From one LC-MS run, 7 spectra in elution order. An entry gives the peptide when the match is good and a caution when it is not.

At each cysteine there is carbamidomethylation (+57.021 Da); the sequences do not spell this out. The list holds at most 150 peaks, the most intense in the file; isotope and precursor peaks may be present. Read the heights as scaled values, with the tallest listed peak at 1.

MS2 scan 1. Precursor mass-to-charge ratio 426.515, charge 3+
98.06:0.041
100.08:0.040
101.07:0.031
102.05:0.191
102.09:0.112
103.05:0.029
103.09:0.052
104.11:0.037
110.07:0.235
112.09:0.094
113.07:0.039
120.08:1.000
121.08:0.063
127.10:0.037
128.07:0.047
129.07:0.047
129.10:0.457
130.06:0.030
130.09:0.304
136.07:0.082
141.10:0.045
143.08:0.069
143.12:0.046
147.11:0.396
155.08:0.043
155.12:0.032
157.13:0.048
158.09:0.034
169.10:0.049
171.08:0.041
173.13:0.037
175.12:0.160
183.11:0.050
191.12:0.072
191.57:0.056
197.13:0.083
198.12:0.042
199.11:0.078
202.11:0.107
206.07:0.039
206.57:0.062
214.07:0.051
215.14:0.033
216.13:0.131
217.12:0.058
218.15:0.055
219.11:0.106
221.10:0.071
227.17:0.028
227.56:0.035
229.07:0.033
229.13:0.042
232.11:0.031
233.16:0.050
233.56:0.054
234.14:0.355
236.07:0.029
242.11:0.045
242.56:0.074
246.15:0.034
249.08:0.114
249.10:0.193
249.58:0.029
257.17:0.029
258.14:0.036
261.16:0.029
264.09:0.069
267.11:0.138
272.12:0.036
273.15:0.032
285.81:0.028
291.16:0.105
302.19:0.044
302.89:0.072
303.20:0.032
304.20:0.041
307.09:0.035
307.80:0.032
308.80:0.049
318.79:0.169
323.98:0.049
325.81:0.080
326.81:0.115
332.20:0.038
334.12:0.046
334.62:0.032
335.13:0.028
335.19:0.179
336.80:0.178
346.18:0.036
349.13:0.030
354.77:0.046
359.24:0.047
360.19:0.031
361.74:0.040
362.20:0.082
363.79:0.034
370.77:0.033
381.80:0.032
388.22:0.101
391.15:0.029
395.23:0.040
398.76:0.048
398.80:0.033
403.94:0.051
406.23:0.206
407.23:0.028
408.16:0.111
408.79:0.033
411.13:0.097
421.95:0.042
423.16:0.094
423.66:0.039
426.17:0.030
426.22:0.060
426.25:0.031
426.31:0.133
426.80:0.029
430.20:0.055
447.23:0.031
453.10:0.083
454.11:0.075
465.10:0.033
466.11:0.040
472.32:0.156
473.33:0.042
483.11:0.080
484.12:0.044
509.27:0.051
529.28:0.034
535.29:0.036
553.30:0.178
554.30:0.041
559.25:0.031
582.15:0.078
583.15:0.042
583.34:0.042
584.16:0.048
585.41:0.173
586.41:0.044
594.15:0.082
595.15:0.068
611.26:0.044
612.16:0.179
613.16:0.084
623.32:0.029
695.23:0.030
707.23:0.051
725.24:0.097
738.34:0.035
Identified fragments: 147.11 is y1 +K, 234.14 is y2 +S, 335.19 is y3 +T, 406.23 is y4 +A, 553.30 is y5 +F, 158.09 is b3(2+) +ASR, 483.11 is b4 +D[+52.9115], 612.16 is b5 +E, 725.24 is b6 +I, 129.10 is y1-H2O, 130.09 is y1-NH3, 216.13 is y2-H2O, 217.12 is y2-NH3, 388.22 is y4-H2O, 535.29 is y5-H2O, 465.10 is b4-H2O, 594.15 is b5-H2O, 707.23 is b6-H2O, 584.16 is a5, 102.05 is imm E, 112.09 is imm R-NH3, 120.08 is imm F, 121.08 is imm F iso1, 407.23 is y4 iso1, 484.12 is b4 iso1, 554.30 is y5 iso1, 613.16 is b5 iso1
Top hit: ASRDEIFATSK plus an iron(III) ion in place of three protons (+52.911 Da), site not determined (prob. 0.90)
Measured neutral mass: 1276.523 Da

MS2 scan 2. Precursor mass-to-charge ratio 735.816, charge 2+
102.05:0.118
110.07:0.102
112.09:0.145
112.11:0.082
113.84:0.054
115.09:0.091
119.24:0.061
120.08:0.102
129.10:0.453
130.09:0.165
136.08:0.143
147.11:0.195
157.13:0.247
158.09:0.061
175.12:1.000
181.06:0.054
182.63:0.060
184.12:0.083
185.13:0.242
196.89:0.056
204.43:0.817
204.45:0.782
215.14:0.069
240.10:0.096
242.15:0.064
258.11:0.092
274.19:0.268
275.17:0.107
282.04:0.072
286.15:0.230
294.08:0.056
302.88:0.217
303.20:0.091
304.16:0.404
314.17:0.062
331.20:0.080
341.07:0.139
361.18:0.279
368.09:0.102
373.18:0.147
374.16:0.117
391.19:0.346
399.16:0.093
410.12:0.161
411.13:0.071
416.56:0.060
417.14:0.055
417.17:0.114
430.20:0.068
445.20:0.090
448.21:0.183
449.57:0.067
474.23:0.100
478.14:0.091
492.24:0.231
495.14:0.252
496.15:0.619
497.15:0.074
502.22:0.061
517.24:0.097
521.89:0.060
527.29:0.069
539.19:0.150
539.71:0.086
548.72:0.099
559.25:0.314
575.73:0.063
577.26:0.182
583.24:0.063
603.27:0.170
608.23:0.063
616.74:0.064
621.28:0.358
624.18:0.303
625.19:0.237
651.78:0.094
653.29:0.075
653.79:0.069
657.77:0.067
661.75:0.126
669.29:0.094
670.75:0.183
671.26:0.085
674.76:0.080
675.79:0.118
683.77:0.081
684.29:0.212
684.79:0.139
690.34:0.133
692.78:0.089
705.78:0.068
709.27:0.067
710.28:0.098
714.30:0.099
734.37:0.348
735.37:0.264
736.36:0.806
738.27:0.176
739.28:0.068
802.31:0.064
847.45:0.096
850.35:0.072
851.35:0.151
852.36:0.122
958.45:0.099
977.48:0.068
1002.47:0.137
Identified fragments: 175.12 is y1 +R, 304.16 is y2 +E, 391.19 is y3 +S, 492.24 is y4 +T, 621.28 is y5 +E, 847.45 is y7 +LI, 185.13 is b2 +LA, 495.14 is b4 +E[+52.9115]Q, 624.18 is b5 +E, 850.35 is b7 +LI, 158.09 is y1-NH3, 286.15 is y2-H2O, 373.18 is y3-H2O, 374.16 is y3-NH3, 474.23 is y4-H2O, 603.27 is y5-H2O, 670.75 is y11-NH3(2+), 157.13 is a2, 102.05 is imm E, 112.09 is imm R-NH3, 625.19 is b5 iso1, 671.26 is y11-NH3(2+) iso1
Top hit: LAEQELIETSER with an iron(III) ion in place of three protons (+52.911 Da); the site is not settled (prob. 0.90)
Measured neutral mass: 1469.617 Da

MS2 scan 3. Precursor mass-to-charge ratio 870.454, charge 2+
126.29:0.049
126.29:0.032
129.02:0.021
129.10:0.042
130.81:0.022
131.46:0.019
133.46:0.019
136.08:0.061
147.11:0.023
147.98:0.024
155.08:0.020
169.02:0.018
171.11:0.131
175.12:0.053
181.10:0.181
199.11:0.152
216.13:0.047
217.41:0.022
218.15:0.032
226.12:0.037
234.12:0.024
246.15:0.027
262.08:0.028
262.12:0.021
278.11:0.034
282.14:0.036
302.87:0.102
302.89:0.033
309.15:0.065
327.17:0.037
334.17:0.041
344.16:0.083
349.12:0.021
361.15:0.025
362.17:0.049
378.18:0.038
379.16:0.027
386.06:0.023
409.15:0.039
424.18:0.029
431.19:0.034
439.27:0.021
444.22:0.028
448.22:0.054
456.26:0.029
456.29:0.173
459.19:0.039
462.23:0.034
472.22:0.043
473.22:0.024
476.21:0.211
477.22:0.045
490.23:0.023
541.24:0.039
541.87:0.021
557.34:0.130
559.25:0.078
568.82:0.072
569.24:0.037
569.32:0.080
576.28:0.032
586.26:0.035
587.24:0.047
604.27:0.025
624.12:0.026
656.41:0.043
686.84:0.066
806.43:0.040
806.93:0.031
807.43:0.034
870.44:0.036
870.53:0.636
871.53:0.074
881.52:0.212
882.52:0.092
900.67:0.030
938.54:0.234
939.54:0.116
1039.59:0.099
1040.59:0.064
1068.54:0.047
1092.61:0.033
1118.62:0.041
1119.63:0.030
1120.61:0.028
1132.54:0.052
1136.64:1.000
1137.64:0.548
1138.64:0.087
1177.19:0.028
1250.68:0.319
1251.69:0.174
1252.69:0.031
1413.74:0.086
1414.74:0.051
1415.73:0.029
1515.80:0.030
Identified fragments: 175.12 is y1 +R, 246.15 is y2 +A, 456.29 is y4 +PL, 557.34 is y5 +T, 656.41 is y6 +V, 881.52 is y8 +PQ, 938.54 is y9 +G, 1039.59 is y10 +T, 1136.64 is y11 +P, 568.82 is y11(2+), 1250.68 is y12 +N, 1413.74 is y13 +Y, 806.43 is y15(2+) +PT, 226.12 is b3 +GAP, 327.17 is b4 +T, 490.23 is b5 +Y, 604.27 is b6 +N, 439.27 is y4-NH3, 309.15 is b4-H2O, 472.22 is b5-H2O, 586.26 is b6-H2O, 587.24 is b6-NH3, 462.23 is a5, 576.28 is a6, 155.08 is internal GP, 171.11 is internal PT-CO, 181.10 is internal PT-H2O, 199.11 is internal PT, 278.11 is internal YN, 344.16 is internal PTY-H2O, 361.15 is internal TYN-H2O, 362.17 is internal PTY, 379.16 is internal TYN, 476.21 is internal PTYN, 136.08 is imm Y, 473.22 is b5-H2O iso1, 477.22 is internal PTYN iso1, 569.32 is y11(2+) iso1, 806.93 is y15(2+) iso1, 807.43 is y15(2+) iso2, 882.52 is y8 iso1, 939.54 is y9 iso1, 1040.59 is y10 iso1, 1137.64 is y11 iso1, 1138.64 is y11 iso2, 1251.69 is y12 iso1, 1252.69 is y12 iso2, 1414.74 is y13 iso1
Top hit: GAPTYNPTGPQVTPLAR (prob. 0.75)
Measured neutral mass: 1738.893 Da

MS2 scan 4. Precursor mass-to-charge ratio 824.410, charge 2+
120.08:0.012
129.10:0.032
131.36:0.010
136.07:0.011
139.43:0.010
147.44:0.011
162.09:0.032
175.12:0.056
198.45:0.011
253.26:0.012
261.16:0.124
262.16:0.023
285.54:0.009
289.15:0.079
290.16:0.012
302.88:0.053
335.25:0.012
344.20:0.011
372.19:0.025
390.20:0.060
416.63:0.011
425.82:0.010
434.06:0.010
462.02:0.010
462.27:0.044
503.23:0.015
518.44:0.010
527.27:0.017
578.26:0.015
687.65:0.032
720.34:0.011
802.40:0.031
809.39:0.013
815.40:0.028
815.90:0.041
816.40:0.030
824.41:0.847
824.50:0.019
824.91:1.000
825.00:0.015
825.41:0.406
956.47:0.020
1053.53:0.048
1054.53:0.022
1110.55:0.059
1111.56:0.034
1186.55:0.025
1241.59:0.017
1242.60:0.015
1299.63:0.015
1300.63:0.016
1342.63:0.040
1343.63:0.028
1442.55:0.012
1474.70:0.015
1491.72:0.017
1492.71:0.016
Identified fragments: 175.12 is y1 +R, 462.27 is y4 +LSS, 289.15 is b2 +[+26.0157]-VY, 390.20 is b3 +T, 578.26 is b5 +MG, 1186.55 is b10, 1299.63 is b11 +L, 956.47 is y8-NH3, 1053.53 is y9-NH3, 527.27 is y9-NH3(2+), 1110.55 is y10-NH3, 1241.59 is y11-NH3, 1342.63 is y12-NH3, 372.19 is b3-H2O, 503.23 is b4-H2O, 261.16 is a2, 815.40 is parent-H2O(2+), 824.41 is parent(2+), 136.07 is imm Y, 262.16 is a2 iso1, 290.16 is b2 iso1, 815.90 is parent-H2O(2+) iso1, 816.40 is parent-H2O(2+) iso2, 824.91 is parent(2+) iso1, 825.41 is parent(2+) iso2, 1054.53 is y9-NH3 iso1, 1111.56 is y10-NH3 iso1, 1242.60 is y11-NH3 iso1, 1300.63 is b11 iso1, 1343.63 is y12-NH3 iso1
Top hit: [+26.0157]-VYTMGPPREELSSR (prob. 0.90)
Explained intensity: 88%; Measured neutral mass: 1646.805 Da

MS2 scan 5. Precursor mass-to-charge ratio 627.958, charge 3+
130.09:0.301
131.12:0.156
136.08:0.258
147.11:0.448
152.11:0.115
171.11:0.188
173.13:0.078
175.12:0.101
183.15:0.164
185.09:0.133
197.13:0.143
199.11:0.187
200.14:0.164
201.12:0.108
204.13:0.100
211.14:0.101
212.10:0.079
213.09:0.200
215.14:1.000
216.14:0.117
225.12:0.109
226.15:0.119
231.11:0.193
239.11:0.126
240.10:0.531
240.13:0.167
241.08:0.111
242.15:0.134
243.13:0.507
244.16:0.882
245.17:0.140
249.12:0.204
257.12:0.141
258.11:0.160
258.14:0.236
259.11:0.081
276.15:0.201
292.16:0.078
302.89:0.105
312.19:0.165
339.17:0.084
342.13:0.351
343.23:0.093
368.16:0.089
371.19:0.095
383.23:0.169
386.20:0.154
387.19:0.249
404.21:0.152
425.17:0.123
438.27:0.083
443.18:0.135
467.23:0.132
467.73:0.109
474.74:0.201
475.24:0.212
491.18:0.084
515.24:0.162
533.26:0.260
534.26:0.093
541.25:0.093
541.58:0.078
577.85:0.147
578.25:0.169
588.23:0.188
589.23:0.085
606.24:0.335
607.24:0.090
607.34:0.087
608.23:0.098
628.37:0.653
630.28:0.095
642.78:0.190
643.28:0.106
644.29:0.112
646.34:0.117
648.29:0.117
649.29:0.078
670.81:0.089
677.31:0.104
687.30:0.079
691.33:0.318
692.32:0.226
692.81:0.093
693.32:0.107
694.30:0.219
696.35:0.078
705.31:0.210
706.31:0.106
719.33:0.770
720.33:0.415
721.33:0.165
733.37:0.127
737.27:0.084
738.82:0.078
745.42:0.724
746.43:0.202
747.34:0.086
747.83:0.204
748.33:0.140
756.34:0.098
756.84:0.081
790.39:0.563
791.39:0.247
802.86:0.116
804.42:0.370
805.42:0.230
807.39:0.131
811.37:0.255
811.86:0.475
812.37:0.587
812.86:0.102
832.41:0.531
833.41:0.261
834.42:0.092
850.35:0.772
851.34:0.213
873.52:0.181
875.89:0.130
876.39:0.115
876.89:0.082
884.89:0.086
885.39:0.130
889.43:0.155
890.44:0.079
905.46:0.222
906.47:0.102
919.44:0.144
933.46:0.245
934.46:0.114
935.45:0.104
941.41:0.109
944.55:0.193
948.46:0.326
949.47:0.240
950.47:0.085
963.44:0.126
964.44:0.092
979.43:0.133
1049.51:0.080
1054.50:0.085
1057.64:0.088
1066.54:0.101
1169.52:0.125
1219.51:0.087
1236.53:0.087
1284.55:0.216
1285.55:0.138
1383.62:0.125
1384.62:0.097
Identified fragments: 147.11 is y1 +K, 276.15 is y2 +E, 404.21 is y3 +Q, 533.26 is y4 +E, 646.34 is y5 +L, 733.37 is y6 +S, 790.39 is y7 +G, 919.44 is y8 +E, 1169.52 is y10 +D[+21.9819]L, 1284.55 is y11 +D, 642.78 is y11(2+), 1383.62 is y12 +V, 756.34 is y13(2+) +Q, 884.89 is y15(2+) +EQ, 243.13 is b2 +LE, 371.19 is b3 +Q, 850.35 is b7, 963.44 is b8 +L, 1236.53 is b11 +EGS, 130.09 is y1-NH3, 258.14 is y2-H2O, 386.20 is y3-H2O, 387.19 is y3-NH3, 515.24 is y4-H2O, 747.34 is y13-H2O(2+), 747.83 is y13-NH3(2+), 811.37 is y14-H2O(2+), 811.86 is y14-NH3(2+), 875.89 is y15-H2O(2+), 225.12 is b2-H2O, 1219.51 is b11-NH3, 215.14 is a2, 216.14 is a2 iso1, 534.26 is y4 iso1, 643.28 is y11(2+) iso1, 748.33 is y13-NH3(2+) iso1, 756.84 is y13(2+) iso1, 791.39 is y7 iso1, 812.37 is y14-NH3(2+) iso1, 812.86 is y14-NH3(2+) iso2, 876.39 is y15-H2O(2+) iso1, 876.89 is y15-H2O(2+) iso2, 885.39 is y15(2+) iso1, 964.44 is b8 iso1, 1285.55 is y11 iso1, 1384.62 is y12 iso1
Top hit: LEQQVDDLEGSLEQEK plus a sodium ion in place of a proton (+21.982 Da), site not determined (prob. 0.90)
Measured neutral mass: 1880.852 Da

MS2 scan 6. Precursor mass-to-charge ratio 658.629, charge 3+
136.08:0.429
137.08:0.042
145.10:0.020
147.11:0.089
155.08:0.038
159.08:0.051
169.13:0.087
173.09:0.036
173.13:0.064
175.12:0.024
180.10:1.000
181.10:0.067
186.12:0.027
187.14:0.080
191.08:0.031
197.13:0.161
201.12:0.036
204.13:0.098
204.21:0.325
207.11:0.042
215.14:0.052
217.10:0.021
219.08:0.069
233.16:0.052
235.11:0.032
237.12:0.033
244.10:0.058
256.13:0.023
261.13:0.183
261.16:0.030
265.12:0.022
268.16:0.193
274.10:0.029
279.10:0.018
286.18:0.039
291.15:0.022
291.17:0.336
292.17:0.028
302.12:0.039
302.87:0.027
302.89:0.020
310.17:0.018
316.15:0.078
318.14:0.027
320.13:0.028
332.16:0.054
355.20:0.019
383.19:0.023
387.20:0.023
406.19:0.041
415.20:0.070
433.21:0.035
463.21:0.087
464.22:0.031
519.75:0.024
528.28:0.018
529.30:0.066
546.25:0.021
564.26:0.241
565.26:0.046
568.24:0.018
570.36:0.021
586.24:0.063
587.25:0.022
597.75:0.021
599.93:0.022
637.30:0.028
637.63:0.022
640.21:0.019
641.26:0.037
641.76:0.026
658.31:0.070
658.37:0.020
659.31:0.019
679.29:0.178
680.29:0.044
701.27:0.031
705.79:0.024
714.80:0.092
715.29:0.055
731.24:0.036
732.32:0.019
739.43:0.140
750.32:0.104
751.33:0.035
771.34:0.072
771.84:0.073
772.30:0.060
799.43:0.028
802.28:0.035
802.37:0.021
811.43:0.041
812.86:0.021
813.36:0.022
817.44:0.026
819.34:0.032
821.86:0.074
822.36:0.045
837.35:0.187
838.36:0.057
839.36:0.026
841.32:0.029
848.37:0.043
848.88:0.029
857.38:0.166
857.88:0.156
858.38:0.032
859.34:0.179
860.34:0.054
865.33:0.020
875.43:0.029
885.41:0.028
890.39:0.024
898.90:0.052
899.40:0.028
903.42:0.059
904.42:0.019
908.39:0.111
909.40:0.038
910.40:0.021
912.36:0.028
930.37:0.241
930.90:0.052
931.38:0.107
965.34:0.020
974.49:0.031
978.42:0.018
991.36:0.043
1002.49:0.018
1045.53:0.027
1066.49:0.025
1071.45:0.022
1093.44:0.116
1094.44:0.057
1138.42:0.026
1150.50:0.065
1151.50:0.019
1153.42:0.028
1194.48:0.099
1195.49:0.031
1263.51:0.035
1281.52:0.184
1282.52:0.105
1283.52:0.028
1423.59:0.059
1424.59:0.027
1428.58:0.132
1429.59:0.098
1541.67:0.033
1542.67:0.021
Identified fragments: none
Top hit: unknown
Measured neutral mass: 1972.865 Da

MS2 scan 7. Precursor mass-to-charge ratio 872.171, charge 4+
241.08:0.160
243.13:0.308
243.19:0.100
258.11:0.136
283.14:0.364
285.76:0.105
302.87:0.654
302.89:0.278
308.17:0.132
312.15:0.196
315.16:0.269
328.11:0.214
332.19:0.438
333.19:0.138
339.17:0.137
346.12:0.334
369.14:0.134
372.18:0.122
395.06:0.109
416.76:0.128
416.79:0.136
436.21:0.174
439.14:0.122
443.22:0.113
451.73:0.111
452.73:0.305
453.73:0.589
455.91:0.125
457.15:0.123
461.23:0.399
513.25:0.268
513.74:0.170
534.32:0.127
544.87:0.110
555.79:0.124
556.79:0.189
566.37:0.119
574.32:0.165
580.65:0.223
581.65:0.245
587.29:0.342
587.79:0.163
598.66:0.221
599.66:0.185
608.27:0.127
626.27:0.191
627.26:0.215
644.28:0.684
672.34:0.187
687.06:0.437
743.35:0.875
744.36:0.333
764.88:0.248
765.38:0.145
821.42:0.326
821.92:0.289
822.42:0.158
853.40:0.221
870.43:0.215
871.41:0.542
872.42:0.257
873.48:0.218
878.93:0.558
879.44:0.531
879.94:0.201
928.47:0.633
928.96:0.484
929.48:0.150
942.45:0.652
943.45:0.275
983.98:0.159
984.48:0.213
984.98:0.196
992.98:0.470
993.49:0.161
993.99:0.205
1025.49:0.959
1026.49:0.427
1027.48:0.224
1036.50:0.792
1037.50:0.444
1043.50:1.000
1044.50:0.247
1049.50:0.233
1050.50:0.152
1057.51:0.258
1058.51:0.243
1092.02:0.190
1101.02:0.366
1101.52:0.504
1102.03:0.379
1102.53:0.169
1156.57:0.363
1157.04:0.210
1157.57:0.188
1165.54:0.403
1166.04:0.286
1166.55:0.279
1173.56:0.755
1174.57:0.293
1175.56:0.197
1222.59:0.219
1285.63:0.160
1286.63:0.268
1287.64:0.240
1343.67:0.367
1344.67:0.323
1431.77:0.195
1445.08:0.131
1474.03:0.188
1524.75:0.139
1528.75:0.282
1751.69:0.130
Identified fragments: 332.19 is y3 +NAK, 461.23 is y4 +E, 574.32 is y5 +L, 1036.50 is y9, 1173.56 is y10 +H, 587.29 is y10(2+), 1286.63 is y11 +L, 1343.67 is y12 +G, 672.34 is y12(2+), 1528.75 is y14 +NA, 764.88 is y14(2+), 821.42 is y15(2+) +L, 878.93 is y16(2+) +D, 928.47 is y17(2+) +V, 992.98 is y18(2+) +E, 1057.51 is y19(2+) +E, 1101.02 is y20(2+) +S, 1165.54 is y21(2+) +E, 644.28 is b5, 743.35 is b6 +V, 372.18 is b6(2+), 436.21 is b7(2+) +Q, 942.45 is b8 +A, 1043.50 is b9 +T, 1156.57 is b10 +L, 1285.63 is b11 +E, 1157.04 is b21(2+), 315.16 is y3-NH3, 443.22 is y4-H2O, 983.98 is y18-H2O(2+), 984.48 is y18-NH3(2+), 626.27 is b5-H2O, 627.26 is b5-NH3, 853.40 is b7-H2O, 1025.49 is b9-H2O, 513.25 is b9-H2O(2+), 243.13 is internal LE, 258.11 is internal EQ, 308.17 is internal GLH, 328.11 is internal ESE-H2O, 346.12 is internal ESE, 333.19 is y3 iso1, 513.74 is b9-H2O(2+) iso1, 587.79 is y10(2+) iso1, 744.36 is b6 iso1, 765.38 is y14(2+) iso1, 821.92 is y15(2+) iso1, 822.42 is y15(2+) iso2, 879.44 is y16(2+) iso1, 879.94 is y16(2+) iso2, 928.96 is y17(2+) iso1, 943.45 is b8 iso1, 984.98 is y18-NH3(2+) iso1, 993.49 is y18(2+) iso1, 993.99 is y18(2+) iso2, 1026.49 is b9-H2O iso1, 1027.48 is b9-H2O iso2, 1037.50 is y9 iso1, 1044.50 is b9 iso1, 1101.52 is y20(2+) iso1, 1102.03 is y20(2+) iso2, 1102.53 is y20(2+) iso3, 1157.57 is b10 iso1, 1166.04 is y21(2+) iso1, 1166.55 is y21(2+) iso2, 1174.57 is y10 iso1, 1287.64 is y11 iso1, 1344.67 is y12 iso1
Top hit: KEEQEVQATLESEEVDLNAGLHGNW[+3.9949]TLENAK (prob. 0.85)
Elemental formula: C147H233N41O57; Explained intensity: 71%; Measured neutral mass: 3484.655 Da

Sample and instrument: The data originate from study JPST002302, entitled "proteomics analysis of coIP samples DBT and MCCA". Species sampled: Mus musculus. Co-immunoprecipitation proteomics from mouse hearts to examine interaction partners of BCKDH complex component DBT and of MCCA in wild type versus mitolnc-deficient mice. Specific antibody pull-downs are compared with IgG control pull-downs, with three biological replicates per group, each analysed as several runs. Experimental condition: treatment: anti-DBT antibody pull-down. Digestion protease: trypsin. The fragmentation method was HCD, and the measurements were made on Q Exactive.